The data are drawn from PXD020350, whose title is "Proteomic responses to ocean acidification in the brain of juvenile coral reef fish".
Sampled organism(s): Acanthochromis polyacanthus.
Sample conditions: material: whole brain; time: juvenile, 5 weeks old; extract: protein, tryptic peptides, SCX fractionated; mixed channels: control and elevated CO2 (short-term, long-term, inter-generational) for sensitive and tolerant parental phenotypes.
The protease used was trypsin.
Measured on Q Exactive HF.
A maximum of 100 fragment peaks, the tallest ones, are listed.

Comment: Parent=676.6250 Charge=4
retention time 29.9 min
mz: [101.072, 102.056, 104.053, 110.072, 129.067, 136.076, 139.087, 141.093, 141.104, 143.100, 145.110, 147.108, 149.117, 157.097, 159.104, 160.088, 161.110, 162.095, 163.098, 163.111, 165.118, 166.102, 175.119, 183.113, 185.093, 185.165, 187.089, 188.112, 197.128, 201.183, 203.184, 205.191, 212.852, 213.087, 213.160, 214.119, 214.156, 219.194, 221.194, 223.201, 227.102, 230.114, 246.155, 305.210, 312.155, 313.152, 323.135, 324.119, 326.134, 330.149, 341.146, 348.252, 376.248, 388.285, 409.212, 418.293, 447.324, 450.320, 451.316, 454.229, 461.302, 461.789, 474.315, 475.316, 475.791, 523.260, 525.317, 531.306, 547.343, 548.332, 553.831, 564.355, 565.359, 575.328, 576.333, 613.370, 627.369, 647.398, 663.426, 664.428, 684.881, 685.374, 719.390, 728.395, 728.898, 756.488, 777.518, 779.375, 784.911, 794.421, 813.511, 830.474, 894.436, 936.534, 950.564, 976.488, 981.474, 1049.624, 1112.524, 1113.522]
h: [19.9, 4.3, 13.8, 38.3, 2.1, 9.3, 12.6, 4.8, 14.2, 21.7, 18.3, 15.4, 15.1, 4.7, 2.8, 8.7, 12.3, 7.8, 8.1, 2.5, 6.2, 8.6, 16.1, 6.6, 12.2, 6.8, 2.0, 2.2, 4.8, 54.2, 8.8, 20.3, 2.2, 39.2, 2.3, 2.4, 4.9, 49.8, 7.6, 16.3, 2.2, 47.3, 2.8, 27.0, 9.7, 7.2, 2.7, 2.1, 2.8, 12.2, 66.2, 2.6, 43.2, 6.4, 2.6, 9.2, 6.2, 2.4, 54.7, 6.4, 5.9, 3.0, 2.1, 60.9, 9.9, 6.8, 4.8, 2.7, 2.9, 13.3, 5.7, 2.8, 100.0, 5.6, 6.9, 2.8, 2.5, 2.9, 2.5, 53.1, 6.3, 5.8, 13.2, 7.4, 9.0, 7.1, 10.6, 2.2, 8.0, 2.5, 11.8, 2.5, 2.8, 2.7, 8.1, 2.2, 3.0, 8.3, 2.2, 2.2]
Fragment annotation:
- y1 +K[iTRAQ8plex], 451.316
- y2 +N, 565.359
- y3 +V, 664.428
- y4 +L, 777.518
- b1 +[iTRAQ8plex]-A, 376.248
- b2 +V, 475.316
- b5 +PLA, 756.488
- b6 +G, 813.511
- b7 +H, 950.564
- b7^2, 475.791
- b8^2 +V, 525.317
- b9^2 +G, 553.831
- b10^2 +F, 627.369
- b11^2 +D, 684.881
- b12^2 +S, 728.395
- y2-NH3, 548.332
- y3-NH3, 647.398
- b12-H2O^2, 719.390
- b13-H2O^2, 784.911
- a1, 348.252
- a2, 447.324
- int PDQ, 341.146
- int PDQL, 454.229
- int PLAGHV, 575.328
- immonium Q, 101.072
- immonium M, 104.053
- immonium H, 110.072
- intact tag, 305.210
- b12^2 isotope, 728.898
Best match: [iTRAQ8plex]-AVPLAGHVGFDSMPDQLVNK[iTRAQ8plex]
How sure: 99%
Intensity explained: 50%
Precursor neutral mass: 2702.471 Da